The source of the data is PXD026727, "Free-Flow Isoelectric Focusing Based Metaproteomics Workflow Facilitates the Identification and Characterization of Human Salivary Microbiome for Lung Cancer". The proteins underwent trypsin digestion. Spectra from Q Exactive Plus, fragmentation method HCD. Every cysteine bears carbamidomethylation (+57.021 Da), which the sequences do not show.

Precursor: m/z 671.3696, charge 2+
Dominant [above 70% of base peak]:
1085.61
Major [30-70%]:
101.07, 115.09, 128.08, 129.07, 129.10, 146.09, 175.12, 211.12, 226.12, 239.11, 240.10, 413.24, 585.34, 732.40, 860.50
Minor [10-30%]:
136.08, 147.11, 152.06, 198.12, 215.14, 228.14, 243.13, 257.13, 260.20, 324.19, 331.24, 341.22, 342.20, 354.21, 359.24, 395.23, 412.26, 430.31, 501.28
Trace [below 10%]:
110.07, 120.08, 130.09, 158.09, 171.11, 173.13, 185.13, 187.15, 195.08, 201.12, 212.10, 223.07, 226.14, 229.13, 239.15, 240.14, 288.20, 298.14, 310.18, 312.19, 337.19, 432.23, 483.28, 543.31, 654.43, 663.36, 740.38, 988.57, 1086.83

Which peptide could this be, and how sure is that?
QQPQKFPEALR
P(correct): 99%

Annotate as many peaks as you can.
m/z 1085.61: y9
m/z 585.34: y5
m/z 239.11: b2-H2O
m/z 226.12: int. QP
m/z 732.40: y6
m/z 175.12: y1
m/z 240.10: b2-NH3
m/z 101.07: a1
m/z 860.50: y7
m/z 257.13: b2
m/z 354.21: int. PQK
m/z 359.24: y3
m/z 501.28: int. PQKF
m/z 198.12: int. QP-CO
m/z 988.57: y8
m/z 120.08: Imm-F
m/z 229.13: a2
m/z 288.20: y2
m/z 185.13: int. AL
m/z 298.14: int. PEA
m/z 158.09: y1-NH3
m/z 543.31: y9 2+

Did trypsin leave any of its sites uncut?
1 skipped, after K5.

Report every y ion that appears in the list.
y1, y2, y3, y5, y6, y7, y8 and y9.

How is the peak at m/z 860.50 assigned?
At m/z 860.50: y7, corresponding to the last 7 residues (KFPEALR), charge 1+.